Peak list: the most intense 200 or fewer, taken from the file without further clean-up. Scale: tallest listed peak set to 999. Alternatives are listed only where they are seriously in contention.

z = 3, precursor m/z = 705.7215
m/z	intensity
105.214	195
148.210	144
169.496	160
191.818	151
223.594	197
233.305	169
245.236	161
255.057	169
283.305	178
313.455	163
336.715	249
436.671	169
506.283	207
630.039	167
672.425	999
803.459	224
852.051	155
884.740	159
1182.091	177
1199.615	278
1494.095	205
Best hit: [+229.1629]-LEQGQAIDDLMPAQK[+229.1629], about even, 60%; alternatively other, about even, 40%
Peaks accounted for: 672.425 is y4, 336.715 is y4 2+, 803.459 is y5, 1199.615 is b9

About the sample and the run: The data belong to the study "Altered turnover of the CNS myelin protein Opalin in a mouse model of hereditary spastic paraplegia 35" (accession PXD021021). In terms of species, the sample is from Mus musculus. Digestion protease: trypsin. These spectra were measured on LTQ Orbitrap Velos. Fragments with a clear isotope pattern were recalculated as singly charged ions.